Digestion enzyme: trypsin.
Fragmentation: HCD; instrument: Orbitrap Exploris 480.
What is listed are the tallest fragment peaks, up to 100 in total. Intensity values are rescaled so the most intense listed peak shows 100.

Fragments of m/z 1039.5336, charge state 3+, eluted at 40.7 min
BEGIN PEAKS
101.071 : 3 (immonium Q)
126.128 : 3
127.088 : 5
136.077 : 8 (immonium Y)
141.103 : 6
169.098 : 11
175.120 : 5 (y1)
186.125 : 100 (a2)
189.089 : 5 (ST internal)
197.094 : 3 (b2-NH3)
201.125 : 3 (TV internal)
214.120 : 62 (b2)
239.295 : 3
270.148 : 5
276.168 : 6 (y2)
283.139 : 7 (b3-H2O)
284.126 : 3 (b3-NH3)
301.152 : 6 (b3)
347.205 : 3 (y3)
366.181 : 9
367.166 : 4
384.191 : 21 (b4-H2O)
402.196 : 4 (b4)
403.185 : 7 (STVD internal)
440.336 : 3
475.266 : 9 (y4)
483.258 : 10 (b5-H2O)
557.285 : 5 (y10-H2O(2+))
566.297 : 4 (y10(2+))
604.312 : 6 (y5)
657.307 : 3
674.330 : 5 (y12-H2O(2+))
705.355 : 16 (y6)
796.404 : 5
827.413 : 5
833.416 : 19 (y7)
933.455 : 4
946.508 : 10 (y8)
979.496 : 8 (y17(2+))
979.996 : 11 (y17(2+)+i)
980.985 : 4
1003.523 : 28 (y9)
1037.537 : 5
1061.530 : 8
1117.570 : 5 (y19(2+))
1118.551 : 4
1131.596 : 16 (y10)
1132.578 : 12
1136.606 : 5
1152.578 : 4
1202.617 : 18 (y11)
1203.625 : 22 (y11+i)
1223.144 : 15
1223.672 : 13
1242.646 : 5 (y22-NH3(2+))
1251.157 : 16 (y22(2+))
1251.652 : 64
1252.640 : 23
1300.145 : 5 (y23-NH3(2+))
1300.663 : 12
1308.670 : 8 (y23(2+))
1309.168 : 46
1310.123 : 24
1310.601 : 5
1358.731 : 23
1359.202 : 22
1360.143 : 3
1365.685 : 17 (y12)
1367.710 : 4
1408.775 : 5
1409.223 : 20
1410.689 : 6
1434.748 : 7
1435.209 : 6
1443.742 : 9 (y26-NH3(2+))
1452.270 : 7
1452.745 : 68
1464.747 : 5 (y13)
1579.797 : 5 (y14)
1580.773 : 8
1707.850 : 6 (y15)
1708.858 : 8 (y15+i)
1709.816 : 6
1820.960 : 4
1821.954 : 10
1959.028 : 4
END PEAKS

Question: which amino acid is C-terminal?
R = arginine.

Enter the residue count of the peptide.
28 residues long.

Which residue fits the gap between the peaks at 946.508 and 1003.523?
It works out to 57.015, which fits glycine (G) (residue mass 57.021).

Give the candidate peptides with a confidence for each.
* NVSTVDGPLLYHLQDVYAQGLQTEQATR [99%]

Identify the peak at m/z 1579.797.
Ion: y14. m/z: 1579.797. Corresponds to the last 14 residues (DVYAQGLQTEQATR), charge 1+.

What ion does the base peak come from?
m/z 186.125 is a2: the first 2 residues (NV), charge 1+, minus CO.

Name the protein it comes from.
Methyl-accepting chemotaxis protein (C3Y92_11605, A0A4P6HL20, Solidesulfovibrio carbinolicus), residues 41 to 68.

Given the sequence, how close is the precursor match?
+6.9 ppm, based on a calculated m/z of 1039.5264.